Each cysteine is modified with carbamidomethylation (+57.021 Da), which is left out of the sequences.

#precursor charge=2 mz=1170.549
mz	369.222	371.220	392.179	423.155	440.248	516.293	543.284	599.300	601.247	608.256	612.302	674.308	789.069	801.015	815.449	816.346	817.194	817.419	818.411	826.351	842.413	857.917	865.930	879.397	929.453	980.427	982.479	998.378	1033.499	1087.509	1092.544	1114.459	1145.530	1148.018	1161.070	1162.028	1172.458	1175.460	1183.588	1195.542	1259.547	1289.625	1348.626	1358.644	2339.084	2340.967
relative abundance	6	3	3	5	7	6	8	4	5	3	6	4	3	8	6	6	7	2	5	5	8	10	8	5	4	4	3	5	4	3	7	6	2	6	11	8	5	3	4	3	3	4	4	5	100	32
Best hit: YTALAYGGGGAVDGGTSYYFPPR, high, 90%
Chemical formula: C108H150N26O33 | Calculated mass: 2339.0859 Da | Share of listed intensity explained: 13% | Cleavages seen: 7 of 22 | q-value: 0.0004 | Measured neutral mass: 2339.083 Da | Order not shown by the fragments: Y1-A11, D13-G14, G15-T16, P21-R23
Ion assignments: {"y_3+": 369.222, "y_4+": 516.293, "y_6+": 842.413, "y_7+": 929.453, "b_11+": 982.479, "y_9+": 1087.509, "precursor-NH3++": 1162.028, "y_11+": 1259.547, "y_12+": 1358.644}

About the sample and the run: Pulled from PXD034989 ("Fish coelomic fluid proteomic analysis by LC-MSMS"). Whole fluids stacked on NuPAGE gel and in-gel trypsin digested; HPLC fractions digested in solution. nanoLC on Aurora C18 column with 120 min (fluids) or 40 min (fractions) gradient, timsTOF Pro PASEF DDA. Peptides were produced with trypsin as the protease. Acquisition instrument: timsTOF Pro.